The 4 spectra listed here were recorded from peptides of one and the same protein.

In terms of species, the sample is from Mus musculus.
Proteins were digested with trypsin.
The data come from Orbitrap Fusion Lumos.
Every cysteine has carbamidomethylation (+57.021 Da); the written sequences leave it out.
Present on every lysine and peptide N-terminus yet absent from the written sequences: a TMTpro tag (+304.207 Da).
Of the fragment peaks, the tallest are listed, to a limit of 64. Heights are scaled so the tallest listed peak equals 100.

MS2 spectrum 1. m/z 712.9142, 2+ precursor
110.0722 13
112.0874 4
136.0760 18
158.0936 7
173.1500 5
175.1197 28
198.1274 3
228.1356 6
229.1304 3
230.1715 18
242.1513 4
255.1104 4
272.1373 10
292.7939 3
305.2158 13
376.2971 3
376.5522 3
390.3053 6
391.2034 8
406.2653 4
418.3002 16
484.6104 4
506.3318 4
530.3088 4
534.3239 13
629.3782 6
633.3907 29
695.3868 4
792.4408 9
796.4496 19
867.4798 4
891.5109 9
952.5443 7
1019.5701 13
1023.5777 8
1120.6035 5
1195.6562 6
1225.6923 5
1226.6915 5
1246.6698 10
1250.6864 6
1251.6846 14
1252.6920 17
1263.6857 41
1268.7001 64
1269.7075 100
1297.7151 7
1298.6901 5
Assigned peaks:
ion	m/z
y1	175.12
y5	530.31
y6	629.38
y7	792.44
y8	891.51
y10	1019.57
b1	406.27
b3	534.32
b4	633.39
b5	796.45
b7	952.54
b8	1023.58
y1-NH3	158.09
y2-NH3	272.14
a3	506.33
internal GAV	228.14
internal GAI	242.15
immonium R-NH3	112.09
immonium Y	136.08
cleaved tag	305.22
Candidate peptides:
* TGAVYVGAINR (99%)

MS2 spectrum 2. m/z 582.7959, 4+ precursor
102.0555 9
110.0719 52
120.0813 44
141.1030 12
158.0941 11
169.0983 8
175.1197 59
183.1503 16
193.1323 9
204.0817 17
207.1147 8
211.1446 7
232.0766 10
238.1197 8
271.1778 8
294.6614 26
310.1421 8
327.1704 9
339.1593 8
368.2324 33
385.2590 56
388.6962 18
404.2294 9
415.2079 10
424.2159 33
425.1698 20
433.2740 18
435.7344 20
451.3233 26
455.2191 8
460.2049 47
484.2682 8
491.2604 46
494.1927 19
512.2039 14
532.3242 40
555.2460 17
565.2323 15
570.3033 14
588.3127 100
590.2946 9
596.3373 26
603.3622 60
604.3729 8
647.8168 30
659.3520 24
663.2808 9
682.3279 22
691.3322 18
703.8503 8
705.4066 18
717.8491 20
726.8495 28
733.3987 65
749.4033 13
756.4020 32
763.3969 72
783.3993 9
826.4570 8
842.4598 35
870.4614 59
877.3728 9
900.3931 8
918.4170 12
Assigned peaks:
ion	m/z
y1	175.12
y3	385.26
y3 2+	193.13
y4	532.32
y5	603.36
y6	763.40
b1	433.27
b2	596.34
b3	733.40
b4	870.46
b4 2+	435.73
b5 2+	484.27
b7 2+	590.29
b8 2+	647.82
b9 2+	691.33
b10 2+	726.85
b11 2+	783.40
y1-NH3	158.09
y2-NH3	271.18
y3-NH3	368.23
b9-H2O 2+	682.33
b10-H2O 2+	717.85
a3	705.41
a4	842.46
internal PI-CO	183.15
internal CA-CO	204.08
internal PI	211.14
internal CA	232.08
internal PPD	310.14
internal PPDD	425.17
internal PPDDS	512.20
immonium H	110.07
immonium F	120.08
Candidate peptides:
* QYHHPPDDSALCAFPIR (99%)

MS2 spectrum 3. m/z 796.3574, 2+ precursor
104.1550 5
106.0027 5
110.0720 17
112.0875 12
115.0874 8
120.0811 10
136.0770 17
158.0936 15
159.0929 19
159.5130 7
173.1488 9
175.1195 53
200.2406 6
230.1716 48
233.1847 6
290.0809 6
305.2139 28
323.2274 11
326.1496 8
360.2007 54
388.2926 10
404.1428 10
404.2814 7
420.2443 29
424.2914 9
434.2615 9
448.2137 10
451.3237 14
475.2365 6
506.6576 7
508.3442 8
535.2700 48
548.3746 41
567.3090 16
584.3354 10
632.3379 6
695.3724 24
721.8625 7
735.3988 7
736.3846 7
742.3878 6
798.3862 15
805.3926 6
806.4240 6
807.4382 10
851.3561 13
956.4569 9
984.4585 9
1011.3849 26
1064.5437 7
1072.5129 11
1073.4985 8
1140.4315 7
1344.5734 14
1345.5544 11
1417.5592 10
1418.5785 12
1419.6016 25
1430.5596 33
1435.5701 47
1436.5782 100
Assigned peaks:
ion	m/z
y1	175.12
y4	448.21
y7	851.36
y8	1011.38
y9	1140.43
b4	798.39
b5	984.46
b9	1417.56
y1-NH3	158.09
a1	424.29
immonium R-NH3	112.09
immonium F	120.08
immonium W	159.09
cleaved tag	305.21
Candidate peptides:
* FECGWCSGER (99%)

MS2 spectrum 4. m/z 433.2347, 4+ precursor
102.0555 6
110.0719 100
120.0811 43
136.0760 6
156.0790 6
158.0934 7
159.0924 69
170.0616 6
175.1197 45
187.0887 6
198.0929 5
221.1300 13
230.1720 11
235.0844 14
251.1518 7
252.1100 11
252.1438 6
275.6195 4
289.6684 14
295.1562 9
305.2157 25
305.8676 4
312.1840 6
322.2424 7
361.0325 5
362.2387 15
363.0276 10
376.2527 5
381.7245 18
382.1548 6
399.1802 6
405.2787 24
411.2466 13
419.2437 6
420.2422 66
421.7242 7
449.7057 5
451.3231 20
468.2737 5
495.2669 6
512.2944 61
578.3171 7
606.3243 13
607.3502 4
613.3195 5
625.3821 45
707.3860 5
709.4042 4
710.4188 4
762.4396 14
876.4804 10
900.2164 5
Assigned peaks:
ion	m/z
y1	175.12
y2	312.18
y3	411.25
y4	512.29
y5	625.38
y6	762.44
y6 2+	381.72
y7	876.48
b1	420.24
b2	606.32
y1-NH3	158.09
y2-NH3	295.16
y4-NH3	495.27
internal HL	251.15
internal NH	252.11
internal FNH	399.18
immonium H	110.07
immonium F	120.08
immonium W	159.09
cleaved tag	305.22
Candidate peptides:
* DWTFNHLTVHR (99%)

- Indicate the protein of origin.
  Plexin-A2 (Plxna2, P70207).